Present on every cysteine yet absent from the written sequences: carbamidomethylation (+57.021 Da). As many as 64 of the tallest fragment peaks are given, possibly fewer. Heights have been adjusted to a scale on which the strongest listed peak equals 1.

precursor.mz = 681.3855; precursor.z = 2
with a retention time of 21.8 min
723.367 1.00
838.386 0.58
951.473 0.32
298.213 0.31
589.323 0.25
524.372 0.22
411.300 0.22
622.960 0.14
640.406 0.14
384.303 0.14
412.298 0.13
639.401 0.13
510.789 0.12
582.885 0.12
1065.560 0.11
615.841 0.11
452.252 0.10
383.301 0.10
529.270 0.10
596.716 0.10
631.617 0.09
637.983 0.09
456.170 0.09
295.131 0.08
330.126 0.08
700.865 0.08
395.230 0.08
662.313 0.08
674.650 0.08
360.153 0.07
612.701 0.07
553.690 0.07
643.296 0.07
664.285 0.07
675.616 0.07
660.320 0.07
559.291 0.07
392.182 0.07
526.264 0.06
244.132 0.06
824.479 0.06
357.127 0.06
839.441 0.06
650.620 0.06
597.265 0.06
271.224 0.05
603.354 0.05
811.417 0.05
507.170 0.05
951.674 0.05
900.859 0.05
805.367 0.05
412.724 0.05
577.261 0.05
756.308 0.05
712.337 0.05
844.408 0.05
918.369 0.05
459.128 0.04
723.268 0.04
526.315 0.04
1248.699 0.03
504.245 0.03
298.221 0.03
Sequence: LAILLDPSSSAFK
Chance of being right: 0.99
Modifications: none | Elemental formula: C63H104N14O19 | Monoisotopic mass: 1360.7602 Da | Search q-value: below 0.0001 | Organism: Akkermansia muciniphila | Measured neutral mass: 1360.756 Da | Order taken from the database: P7-S9, S10-K13
Assigned peaks:
452.25	y4
723.37	y7
838.39	y8
951.47	y9
589.32	y11^2
1248.70	y12
298.21	b3
411.30	b4
524.37	b5
639.40	b6
615.84	y12-H2O^2
383.30	a4
577.26	int. PSSSAF

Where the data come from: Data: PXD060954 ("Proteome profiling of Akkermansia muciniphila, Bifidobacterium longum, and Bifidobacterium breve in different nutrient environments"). Sample species: Akkermansia muciniphila ATCC BAA-835. Conditions of this sample: strain: ATCC BAA-835; treatment: monoculture; medium: BHI base medium; material: cell pellet; time: 24 h. Protein cleavage by trypsin. Acquisition instrument: timsTOF Pro.